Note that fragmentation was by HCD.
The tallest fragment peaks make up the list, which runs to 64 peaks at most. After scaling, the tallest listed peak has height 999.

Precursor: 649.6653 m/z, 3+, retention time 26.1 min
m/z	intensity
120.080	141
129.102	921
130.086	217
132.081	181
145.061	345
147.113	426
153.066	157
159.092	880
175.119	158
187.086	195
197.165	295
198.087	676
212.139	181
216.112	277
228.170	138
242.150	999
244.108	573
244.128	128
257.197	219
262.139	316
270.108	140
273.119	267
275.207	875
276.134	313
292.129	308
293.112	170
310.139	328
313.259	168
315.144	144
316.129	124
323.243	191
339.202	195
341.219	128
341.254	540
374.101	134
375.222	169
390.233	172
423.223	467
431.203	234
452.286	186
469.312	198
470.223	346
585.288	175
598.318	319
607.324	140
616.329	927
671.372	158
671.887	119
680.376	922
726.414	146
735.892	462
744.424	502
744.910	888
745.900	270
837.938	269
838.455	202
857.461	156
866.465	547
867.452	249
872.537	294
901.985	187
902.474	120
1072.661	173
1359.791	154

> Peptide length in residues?
Its length is 18 residues.

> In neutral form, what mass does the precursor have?
Mass (neutral) 1945.974 Da, computed as (m/z − 1.00728) × 3.

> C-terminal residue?
Lysine, symbol K.

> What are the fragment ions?
m/z 129.102: y1-H2O
m/z 130.086: y1-NH3
m/z 145.061: b2
m/z 147.113: y1
m/z 159.092: Imm-W
m/z 198.087: b3-H2O
m/z 216.112: internal-GW-CO
m/z 244.108: internal-GW
m/z 244.128: internal-DK
m/z 257.197: y2-H2O
m/z 273.119: b4
m/z 275.207: y2
m/z 315.144: internal-AGW
m/z 316.129: internal-WE
m/z 390.233: y3
m/z 470.223: internal-KPED
m/z 598.318: y5-H2O
m/z 616.329: y5
m/z 671.372: y12-H2O^2
m/z 680.376: y12^2
m/z 726.414: y6-H2O
m/z 735.892: y13-H2O^2
m/z 744.424: y6
m/z 837.938: y14^2

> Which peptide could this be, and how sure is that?
GSAGWEGTESLKKPEDKK [99%]

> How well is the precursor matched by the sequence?
Against the calculated m/z of 649.6654, the error is -0.2 ppm.

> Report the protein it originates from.
Protein Red (IK, Q13123), residues 416 to 433.

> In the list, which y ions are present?
y1, y2, y3, y5, y6, y12 and y14.